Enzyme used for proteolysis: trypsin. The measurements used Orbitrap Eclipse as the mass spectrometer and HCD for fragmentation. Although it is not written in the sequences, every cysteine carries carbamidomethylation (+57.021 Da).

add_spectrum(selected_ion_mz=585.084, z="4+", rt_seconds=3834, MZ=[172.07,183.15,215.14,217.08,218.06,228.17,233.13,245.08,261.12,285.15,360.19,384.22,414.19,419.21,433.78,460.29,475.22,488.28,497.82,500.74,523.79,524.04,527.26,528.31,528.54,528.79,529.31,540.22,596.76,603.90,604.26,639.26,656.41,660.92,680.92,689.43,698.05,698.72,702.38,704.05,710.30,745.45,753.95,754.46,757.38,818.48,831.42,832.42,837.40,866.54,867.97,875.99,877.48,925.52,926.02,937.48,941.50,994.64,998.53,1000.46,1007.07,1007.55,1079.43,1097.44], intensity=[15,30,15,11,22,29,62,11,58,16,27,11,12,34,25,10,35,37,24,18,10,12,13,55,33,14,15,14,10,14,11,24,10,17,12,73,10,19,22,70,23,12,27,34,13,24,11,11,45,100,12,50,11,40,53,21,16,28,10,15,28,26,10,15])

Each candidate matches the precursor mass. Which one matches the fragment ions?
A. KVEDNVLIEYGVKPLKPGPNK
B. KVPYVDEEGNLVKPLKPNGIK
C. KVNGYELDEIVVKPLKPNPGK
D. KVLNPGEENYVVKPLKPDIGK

Best fit: B

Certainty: very high
What each peak is:
528.31 y5+
656.41 y6+ +K
866.54 y8+ +PL
433.78 y8++
994.64 y9+ +K
497.82 y9++
603.90 y11++ +LV
660.92 y12++ +N
689.43 y13++ +G
753.95 y14++ +E
818.48 y15++ +E
875.99 y16++ +D
925.52 y17++ +V
1007.07 y18++ +Y
704.05 y19+++ +P
228.17 b2+ +KV
488.28 b4+ +PY
702.38 b6+ +VD
831.42 b7+ +E
680.92 y13-NH3++
745.45 y14-NH3++
998.53 y18-NH3++
1000.46 b9-NH3+
500.74 b9-NH3++
172.07 GN internal
217.08 DE-CO internal
233.13 PY-CO internal
245.08 DE internal
261.12 PY internal
285.15 GNL internal
360.19 VPY internal
384.22 GNLV internal
475.22 PYVD internal
604.26 PYVDE internal
754.46 y14++ iso1
926.02 y17++ iso1